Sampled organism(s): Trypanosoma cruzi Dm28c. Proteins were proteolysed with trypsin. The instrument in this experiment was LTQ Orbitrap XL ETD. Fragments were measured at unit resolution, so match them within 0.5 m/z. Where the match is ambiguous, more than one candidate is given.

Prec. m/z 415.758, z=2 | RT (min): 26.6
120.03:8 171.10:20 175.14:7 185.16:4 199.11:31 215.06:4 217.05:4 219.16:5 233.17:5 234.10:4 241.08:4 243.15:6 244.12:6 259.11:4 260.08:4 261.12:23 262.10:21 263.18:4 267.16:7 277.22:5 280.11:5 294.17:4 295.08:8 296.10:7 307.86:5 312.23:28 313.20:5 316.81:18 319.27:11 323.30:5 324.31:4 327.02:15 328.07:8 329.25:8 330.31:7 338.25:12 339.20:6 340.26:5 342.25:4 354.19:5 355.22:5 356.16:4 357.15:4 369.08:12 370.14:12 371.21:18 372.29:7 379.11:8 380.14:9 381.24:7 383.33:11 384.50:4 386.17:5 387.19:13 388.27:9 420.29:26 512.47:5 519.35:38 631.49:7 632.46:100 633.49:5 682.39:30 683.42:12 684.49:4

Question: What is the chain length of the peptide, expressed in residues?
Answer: 8 residues long.

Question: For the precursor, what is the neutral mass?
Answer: The expression (m/z − 1.00728) × 2 evaluates to 829.501 Da.

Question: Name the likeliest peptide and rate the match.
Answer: VVIVTSGR
How sure: near certain, 99%

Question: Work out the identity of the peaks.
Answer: 171.10: a2, 175.14: y1, 199.11: b2, 312.23: b3, 316.81: y6^2+, 319.27: y3, 383.33: a4, 420.29: y4, 512.47: b5, 519.35: y5, 632.46: y6, 633.49: y6 isotope

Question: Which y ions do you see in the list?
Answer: y1, y3, y4, y5 and y6.